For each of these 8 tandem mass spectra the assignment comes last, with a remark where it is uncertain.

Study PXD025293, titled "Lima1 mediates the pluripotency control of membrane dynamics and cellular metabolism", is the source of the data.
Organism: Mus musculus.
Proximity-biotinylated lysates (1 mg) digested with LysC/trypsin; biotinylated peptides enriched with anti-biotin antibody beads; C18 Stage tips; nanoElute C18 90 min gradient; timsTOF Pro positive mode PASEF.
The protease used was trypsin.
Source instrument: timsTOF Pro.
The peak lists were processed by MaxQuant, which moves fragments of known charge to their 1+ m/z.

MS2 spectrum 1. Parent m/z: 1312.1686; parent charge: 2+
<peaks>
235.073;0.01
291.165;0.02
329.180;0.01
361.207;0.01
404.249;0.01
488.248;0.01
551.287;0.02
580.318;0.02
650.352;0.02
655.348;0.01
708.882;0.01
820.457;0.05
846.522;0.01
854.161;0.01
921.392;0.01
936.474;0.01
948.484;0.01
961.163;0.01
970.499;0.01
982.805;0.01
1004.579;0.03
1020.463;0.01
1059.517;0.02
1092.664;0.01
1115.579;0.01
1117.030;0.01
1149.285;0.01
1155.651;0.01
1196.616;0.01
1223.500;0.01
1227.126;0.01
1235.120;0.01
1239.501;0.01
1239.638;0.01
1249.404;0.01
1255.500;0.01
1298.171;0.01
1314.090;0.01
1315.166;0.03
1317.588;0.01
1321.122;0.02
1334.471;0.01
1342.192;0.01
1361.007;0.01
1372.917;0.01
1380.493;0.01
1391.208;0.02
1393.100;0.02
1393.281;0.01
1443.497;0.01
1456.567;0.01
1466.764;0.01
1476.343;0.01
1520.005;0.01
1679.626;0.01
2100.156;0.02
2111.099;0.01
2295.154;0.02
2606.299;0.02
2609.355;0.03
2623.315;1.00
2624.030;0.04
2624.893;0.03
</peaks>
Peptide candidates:
  TNLYQDDAVTGEAAGLALGLVM(ox)LGSK (highly likely)
Modified residues: oxidation on M22
Explained intensity: 62%
Fragment assignments:
- y3, 291.165
- y4, 404.249
- y5, 551.287
- y6, 650.352
- y8, 820.457
- y10, 1004.579
- y23, 2295.154
- b3, 329.180
- b8, 921.392
- b9, 1020.463
- precursor, 2623.315

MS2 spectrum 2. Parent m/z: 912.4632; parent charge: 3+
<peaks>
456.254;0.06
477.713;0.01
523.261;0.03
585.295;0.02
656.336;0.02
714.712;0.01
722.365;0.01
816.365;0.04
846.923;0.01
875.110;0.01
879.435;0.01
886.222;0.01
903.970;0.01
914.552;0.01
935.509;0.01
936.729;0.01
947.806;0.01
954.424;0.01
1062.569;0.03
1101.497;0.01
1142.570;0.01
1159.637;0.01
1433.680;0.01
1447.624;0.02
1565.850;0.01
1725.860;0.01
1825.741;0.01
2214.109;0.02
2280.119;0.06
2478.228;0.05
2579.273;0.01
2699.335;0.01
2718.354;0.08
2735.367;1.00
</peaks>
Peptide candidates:
  VGTHQAQVLQLLFEAFHC(cam)AEPPSR (highly likely)
Modified residues: carbamidomethylation on C18
Explained intensity: 80%
Fragment assignments:
- y4, 456.254
- y5, 585.295
- y6, 656.336
- y7, 816.365
- y12, 1447.624
- y21, 2478.228
- y22, 2579.273
- y23+++, 879.435
- b5, 523.261
- b7, 722.365
- b10, 1062.569
- b20, 2280.119
- precursor, 2735.367

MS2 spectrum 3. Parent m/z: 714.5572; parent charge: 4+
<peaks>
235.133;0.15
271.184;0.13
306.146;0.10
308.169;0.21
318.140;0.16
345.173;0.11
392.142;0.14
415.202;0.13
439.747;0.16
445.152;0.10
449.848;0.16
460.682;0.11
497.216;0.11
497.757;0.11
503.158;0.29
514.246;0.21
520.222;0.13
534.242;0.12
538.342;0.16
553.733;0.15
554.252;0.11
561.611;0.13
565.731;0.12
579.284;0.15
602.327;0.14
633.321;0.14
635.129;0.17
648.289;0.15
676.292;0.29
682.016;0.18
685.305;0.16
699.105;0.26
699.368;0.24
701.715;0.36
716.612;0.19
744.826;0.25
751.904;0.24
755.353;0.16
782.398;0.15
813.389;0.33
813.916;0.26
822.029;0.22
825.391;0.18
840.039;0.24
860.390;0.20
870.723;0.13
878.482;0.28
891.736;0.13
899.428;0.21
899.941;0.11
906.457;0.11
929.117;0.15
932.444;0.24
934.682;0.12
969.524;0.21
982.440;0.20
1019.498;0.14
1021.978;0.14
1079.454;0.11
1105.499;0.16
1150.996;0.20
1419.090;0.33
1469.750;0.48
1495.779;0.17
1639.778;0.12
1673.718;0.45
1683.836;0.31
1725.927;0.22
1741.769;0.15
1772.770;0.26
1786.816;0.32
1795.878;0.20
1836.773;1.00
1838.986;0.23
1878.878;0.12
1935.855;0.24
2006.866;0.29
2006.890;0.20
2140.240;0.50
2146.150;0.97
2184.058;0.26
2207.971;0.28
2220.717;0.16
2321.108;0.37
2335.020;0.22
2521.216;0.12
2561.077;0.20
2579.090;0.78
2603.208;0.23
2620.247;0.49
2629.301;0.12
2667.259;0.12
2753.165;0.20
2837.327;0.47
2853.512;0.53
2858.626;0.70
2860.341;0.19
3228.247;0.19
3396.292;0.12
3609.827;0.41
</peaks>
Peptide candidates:
  FEDEEAQAVYWHSSAHIM(ox)GEAM(ox)ER (highly likely)
Modified residues: oxidation on M18 and oxidation on M22
Explained intensity: 16%
Fragment assignments:
- y14, 1673.718
- y15, 1836.773
- y16, 1935.855
- y17, 2006.890
- y20, 2335.020
- y21+++, 822.029
- y22, 2579.090
- b3, 392.142
- y15-CH4SO, 1772.770
- y22-H2O, 2561.077

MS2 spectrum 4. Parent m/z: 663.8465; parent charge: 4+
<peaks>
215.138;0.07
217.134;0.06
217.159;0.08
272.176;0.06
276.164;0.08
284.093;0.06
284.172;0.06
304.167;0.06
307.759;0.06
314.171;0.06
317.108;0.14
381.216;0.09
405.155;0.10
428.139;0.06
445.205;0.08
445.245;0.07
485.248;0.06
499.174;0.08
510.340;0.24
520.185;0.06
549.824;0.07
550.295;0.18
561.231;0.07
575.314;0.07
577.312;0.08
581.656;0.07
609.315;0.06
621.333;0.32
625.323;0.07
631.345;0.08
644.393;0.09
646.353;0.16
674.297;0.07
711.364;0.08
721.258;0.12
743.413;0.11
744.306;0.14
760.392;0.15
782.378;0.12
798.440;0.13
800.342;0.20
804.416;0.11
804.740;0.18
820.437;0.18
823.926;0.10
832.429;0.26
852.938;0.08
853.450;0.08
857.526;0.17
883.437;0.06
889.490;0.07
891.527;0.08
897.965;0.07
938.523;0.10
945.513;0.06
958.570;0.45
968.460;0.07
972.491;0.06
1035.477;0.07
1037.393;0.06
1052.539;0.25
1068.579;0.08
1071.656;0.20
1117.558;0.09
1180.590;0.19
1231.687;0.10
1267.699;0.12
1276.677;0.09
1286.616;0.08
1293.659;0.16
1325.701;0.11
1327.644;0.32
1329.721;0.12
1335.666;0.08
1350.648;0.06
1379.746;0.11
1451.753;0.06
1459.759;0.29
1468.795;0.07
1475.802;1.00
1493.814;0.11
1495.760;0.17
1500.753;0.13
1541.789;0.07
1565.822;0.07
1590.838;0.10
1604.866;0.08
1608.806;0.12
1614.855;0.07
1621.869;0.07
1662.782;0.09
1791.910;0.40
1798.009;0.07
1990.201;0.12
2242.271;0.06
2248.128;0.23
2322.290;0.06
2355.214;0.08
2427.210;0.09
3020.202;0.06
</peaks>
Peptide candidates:
  KEELLSHQSQLTTFFLEALDFR (highly likely)
Modified residues: none
Explained intensity: 13%
Fragment assignments:
- y4, 550.295
- y5, 621.333
- b9, 1052.539
- b10, 1180.590
- b11, 1293.659
- b13, 1495.760
- y16-NH3++, 968.460
- y19-H2O, 2248.128

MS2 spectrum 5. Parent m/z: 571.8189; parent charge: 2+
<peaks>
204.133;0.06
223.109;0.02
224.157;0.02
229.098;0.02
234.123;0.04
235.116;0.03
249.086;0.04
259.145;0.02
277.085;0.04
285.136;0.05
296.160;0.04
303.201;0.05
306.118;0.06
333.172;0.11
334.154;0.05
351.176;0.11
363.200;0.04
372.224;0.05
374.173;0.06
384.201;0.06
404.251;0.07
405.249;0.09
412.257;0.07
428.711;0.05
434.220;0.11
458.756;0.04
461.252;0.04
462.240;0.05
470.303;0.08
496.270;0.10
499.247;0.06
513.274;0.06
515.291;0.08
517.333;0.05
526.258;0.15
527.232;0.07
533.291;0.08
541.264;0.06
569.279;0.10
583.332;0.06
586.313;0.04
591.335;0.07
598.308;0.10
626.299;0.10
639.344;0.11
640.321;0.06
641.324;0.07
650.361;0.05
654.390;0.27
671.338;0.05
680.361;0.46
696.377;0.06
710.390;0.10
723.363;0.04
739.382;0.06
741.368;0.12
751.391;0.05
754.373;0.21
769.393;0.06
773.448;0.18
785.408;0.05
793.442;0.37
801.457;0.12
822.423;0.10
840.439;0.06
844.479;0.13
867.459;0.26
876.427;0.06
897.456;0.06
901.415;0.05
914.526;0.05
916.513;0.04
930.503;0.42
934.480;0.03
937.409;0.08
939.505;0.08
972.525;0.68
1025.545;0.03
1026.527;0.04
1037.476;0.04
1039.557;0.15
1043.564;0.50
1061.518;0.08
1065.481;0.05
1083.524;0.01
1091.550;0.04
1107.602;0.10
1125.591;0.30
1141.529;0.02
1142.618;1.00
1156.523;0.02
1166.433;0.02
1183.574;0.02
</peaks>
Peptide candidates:
  VAGNFHITVGK (almost certain)
Modified residues: none
Explained intensity: 25%
Fragment assignments:
- y2, 204.133
- y3, 303.201
- y4, 404.251
- y5, 517.333
- y6, 654.390
- y7, 801.457
- y9, 972.525
- y10, 1043.564
- b6, 626.299
- b7, 739.382
- b8, 840.439
- b9, 939.505
- y10-H2O, 1025.545
- y10-NH3, 1026.527
- y10-H2O++, 513.274
- b8-H2O, 822.423
- b9-H2O++, 461.252
- a6, 598.308

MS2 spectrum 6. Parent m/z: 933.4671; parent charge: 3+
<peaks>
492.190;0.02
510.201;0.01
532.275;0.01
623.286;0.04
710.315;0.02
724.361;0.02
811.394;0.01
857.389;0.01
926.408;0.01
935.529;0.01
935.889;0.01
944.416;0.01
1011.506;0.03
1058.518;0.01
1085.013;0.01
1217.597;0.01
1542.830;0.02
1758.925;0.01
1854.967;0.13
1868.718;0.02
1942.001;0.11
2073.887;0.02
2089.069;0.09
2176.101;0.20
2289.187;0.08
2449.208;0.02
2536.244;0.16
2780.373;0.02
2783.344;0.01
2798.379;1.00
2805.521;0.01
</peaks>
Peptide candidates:
  YVSC(cam)LSFSPTNPAHLLSLSYDGTLR (highly likely)
Modified residues: carbamidomethylation on C4
Explained intensity: 92%
Fragment assignments:
- y6, 724.361
- y7, 811.394
- y9, 1011.506
- y14, 1542.830
- y17, 1854.967
- y18, 1942.001
- y19, 2089.069
- y20, 2176.101
- y21, 2289.187
- y22, 2449.208
- y23, 2536.244
- b4, 510.201
- b5, 623.286
- b6, 710.315
- b7, 857.389
- b8, 944.416
- b4-H2O, 492.190
- b8-H2O, 926.408
- precursor, 2798.379

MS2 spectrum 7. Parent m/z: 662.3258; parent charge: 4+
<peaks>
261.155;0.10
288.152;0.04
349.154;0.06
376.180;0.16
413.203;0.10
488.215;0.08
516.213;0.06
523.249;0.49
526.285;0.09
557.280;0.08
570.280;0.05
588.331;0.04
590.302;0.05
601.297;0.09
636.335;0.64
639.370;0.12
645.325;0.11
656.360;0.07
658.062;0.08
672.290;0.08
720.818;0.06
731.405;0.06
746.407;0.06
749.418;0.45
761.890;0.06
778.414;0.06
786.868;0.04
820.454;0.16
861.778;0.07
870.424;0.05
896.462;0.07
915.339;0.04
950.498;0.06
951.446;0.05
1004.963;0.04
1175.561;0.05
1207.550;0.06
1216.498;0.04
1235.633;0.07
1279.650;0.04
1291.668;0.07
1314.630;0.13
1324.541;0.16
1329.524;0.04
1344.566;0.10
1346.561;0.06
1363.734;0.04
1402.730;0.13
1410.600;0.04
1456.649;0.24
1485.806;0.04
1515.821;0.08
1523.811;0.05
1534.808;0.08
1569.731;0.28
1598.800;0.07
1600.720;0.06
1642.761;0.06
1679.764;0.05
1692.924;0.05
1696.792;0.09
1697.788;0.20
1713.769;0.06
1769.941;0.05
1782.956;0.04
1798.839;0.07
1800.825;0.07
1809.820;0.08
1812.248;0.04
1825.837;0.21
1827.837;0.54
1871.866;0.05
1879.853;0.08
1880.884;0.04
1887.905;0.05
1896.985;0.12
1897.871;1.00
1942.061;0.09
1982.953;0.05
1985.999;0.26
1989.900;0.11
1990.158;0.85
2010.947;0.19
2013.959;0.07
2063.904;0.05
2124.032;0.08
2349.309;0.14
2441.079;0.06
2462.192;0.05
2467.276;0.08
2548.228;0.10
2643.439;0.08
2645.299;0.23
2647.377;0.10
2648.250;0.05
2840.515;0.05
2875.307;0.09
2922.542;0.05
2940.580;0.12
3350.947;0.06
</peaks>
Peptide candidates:
  LKC(cam)HPLANYHYAGSDKWTSLER (about even)
Fragment assignments:
- y16, 1897.871
- y17, 2010.947
- b5, 636.335
- b6, 749.418
- b7, 820.454
- y15-NH3, 1809.820
- y16-H2O, 1879.853
- y16-NH3, 1880.884
- b6-H2O, 731.405
- precursor-NH3++++, 658.062
- internal-ANY, 349.154
- internal-KC(cam)HP, 523.249

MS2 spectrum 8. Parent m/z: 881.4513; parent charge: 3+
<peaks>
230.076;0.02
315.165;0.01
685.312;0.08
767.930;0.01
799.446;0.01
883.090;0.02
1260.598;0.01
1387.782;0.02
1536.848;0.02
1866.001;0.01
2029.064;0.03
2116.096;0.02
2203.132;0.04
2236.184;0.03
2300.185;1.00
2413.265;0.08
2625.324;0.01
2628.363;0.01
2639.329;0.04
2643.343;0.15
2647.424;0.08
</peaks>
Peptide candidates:
  NDIPSSYM(ox)ALFPHLLQPVLWER (highly likely)
Modified residues: oxidation on M8
Explained intensity: 75%
Fragment assignments:
- y6, 799.446
- y11, 1387.782
- y12++, 767.930
- y15, 1866.001
- y16, 2029.064
- y17, 2116.096
- y18, 2203.132
- y19, 2300.185
- y20, 2413.265
- b2, 230.076
- y19-CH4SO, 2236.184
- a3, 315.165